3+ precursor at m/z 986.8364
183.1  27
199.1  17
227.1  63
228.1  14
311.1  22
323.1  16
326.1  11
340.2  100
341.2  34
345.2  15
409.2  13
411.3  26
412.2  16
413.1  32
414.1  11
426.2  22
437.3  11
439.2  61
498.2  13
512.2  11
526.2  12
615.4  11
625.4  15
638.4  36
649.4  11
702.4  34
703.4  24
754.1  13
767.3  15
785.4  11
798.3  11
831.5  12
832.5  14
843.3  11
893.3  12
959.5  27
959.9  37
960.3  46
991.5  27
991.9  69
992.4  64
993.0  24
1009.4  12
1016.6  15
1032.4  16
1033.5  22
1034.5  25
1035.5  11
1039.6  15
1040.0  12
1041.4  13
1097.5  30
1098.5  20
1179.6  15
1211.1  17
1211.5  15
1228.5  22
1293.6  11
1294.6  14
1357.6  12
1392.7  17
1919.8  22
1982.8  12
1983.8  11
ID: LSQPLPEIVPAEDIVEMHEEPLM(+15.99)AVR
Assignment confidence: 99%
Mods: oxidation on M23; Monoisotopic mass: 2957.4878 Da; Precursor error: -0.2 ppm; Matched intensity: 33%; Bond coverage: 14 of 25; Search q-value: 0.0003; Protein: Phosphate acyltransferase (plsX, Q114K1); Residues the ladder does not order: L1-P4, P6-I8, P10-E12, I14-V15, P21-M23, A24-V25
Peaks accounted for:
- 183.1: b(2)-H2O
- 311.1: b(3)-H2O
- 345.2: y(3)
- 409.2: b(4)-NH3
- 426.2: b(4)
- 702.4: y(6)
- 785.4: y(13) 2+
- 831.5: y(7)
- 843.3: y(14) 2+
- 959.5: b(9)-H2O
- 960.3: y(8)
- 991.9: y(17) 2+
- 1032.4: y(18)-NH3 2+ or y(18)-H2O 2+
- 1041.4: y(18) 2+
- 1097.5: y(9)
- 1098.5: y(9) iso1
- 1211.1: y(21) 2+
- 1211.5: y(10)-NH3
- 1228.5: y(10)
- 1357.6: y(11)
- 1392.7: b(25) 2+

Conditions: Biological source: Trichodesmium erythraeum IMS101. Cleavage enzyme: trypsin. Analysis was carried out on Orbitrap Fusion. Fragment tolerance: 0.5 m/z.